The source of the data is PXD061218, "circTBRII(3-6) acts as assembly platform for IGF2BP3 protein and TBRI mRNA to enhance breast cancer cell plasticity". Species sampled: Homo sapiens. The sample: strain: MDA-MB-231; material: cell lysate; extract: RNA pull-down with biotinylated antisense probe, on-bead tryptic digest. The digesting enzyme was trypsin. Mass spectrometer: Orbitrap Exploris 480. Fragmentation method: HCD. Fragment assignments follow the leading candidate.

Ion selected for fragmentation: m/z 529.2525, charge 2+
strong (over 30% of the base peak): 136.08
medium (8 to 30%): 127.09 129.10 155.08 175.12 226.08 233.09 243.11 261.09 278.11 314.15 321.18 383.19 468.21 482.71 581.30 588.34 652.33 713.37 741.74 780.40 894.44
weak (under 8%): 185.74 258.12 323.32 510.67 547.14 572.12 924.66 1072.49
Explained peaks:
321.18: y3
468.21: y4
581.30: y5
652.33: y6
780.40: y7
894.44: y8
278.11: b2
129.10: y1-H2O
588.34: y6-CH4SO
261.09: b2-NH3
243.11: int(NQ)
314.15: int(NQA)
136.08: Imm-Y
Call: YNQAIM[+15.9949]SSK - 99%
Modifications: oxidation on M6
Mass error: -0.5 ppm
Intensity explained: 64%
Backbone bonds with an ion: 6 of 8
Protein: Methylcrotonoyl-CoA carboxylase beta chain, mitochondrial (MCCC2, Q9HCC0)
Residues: 196-204